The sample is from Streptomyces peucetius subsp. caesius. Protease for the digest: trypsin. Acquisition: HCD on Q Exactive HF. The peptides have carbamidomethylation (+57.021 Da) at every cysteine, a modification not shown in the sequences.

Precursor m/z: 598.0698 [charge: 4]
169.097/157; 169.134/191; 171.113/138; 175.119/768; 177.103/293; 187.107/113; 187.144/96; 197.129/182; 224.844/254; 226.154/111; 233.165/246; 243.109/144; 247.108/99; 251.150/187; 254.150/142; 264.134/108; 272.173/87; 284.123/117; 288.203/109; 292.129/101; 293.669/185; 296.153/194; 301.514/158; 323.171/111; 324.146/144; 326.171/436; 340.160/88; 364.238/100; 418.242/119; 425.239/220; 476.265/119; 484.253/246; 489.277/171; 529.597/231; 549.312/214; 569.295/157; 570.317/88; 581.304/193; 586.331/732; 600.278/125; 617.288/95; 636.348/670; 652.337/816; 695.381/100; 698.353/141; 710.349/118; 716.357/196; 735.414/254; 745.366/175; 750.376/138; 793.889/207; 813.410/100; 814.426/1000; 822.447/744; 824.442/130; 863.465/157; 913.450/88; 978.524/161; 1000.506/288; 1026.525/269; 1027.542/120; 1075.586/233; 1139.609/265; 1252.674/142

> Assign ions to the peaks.
175.119 -> y1 +R | 418.242 -> y3 +KD | 489.277 -> y4 +A | 586.331 -> y5 +P | 293.669 -> y5²⁺ | 814.426 -> y7 +PM | 1000.506 -> y8 +W | 171.113 -> b2 +LG | 750.376 -> b7 | 863.465 -> b8 +L | 1026.525 -> b9 +Y | 1139.609 -> b10 +L | 695.381 -> b12²⁺ +IH | 364.238 -> int LIH

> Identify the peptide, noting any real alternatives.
{"LGLDHVDLYLIHWPMPAKDR": 0.99}